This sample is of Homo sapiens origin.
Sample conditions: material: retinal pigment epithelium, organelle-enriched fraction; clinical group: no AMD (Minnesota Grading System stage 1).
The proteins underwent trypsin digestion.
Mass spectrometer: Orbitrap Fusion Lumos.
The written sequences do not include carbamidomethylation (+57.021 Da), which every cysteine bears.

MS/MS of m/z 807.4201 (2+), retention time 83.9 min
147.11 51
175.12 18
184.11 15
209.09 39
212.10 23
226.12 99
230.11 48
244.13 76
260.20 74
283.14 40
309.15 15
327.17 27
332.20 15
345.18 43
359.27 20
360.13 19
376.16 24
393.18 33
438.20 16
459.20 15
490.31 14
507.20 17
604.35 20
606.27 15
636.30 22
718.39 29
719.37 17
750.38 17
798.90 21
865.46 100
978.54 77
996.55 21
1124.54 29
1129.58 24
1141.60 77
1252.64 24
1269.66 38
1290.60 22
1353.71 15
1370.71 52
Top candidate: DKTQYIFNNMVLK
ID confidence: secure
Other candidates: none
Mods: none; Elemental formula: C73H116N18O21S; Backbone bonds with an ion: 11 of 12; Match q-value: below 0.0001; Protein's organism: Homo sapiens
Assigned peaks: y1 at 147.11, y2 at 260.20, y3 at 359.27, y4 at 490.31, y5 at 604.35, y6 at 718.39, y7 at 865.46, y8 at 978.54, y9 at 1141.60, y10 at 1269.66, y11 at 1370.71, b2 at 244.13, b3 at 345.18, b5 at 636.30, b9 at 1124.54, y10-NH3 at 1252.64, b2-H2O at 226.12, b3-H2O at 327.17, p-NH3²⁺ at 798.90, int TQ-H2O at 212.10, int TQ at 230.11, int NNM at 360.13, int FNN at 376.16, int TQY at 393.18, int FNNM at 507.20